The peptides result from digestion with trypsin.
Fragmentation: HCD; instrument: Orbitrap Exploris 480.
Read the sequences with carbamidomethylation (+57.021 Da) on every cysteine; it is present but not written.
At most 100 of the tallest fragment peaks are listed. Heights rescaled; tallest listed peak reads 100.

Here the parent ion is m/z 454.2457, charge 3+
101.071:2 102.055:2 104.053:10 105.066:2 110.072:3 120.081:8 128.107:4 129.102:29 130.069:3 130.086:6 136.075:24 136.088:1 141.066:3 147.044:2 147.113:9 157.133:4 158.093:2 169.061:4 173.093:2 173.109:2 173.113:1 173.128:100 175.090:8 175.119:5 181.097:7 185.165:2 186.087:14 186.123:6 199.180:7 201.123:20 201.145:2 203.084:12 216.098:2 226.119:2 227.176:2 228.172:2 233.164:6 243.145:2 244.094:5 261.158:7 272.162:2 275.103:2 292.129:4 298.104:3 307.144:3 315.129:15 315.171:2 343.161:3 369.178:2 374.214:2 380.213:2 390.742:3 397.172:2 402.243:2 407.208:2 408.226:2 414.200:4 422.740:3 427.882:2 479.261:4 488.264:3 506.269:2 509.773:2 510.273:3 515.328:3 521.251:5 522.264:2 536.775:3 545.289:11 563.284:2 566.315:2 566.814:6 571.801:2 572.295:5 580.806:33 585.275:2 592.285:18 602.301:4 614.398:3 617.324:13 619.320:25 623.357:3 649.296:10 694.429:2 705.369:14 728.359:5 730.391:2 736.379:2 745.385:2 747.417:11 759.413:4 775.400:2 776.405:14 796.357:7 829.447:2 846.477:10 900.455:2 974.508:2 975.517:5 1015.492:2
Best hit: SIANEVKPNFNK
Conf.: high, 99%
PTMs: none
Chemical formula: C60H97N17O19
Matched intensity: 56%
Precursor neutral mass: 1359.715 Da
Residues the ladder does not order: S1-I2
Ion assignments:
102.055	immonium E
120.081	immonium F
129.102	y1-H2O
130.086	y1-NH3
147.113	y1
158.093	internal AN-CO
173.128	a2
186.087	internal AN
201.123	b2
216.098	internal NE-CO
228.172	internal VK
243.145	y2-H2O
244.094	internal NE
261.158	y2
272.162	b3
315.129	internal ANE
343.161	internal NEV
369.178	b4-NH3
374.214	y6++
408.226	y3
414.200	internal ANEV
479.261	y8-H2O++
488.264	y8++
522.264	y4
536.775	y9-NH3++
545.289	y9++
571.801	y10-H2O++
572.295	y10-NH3++
580.806	y10++
602.301	y5-NH3
619.320	y5
730.391	y6-NH3
747.417	y6
829.447	y7-NH3
846.477	y7
975.517	y8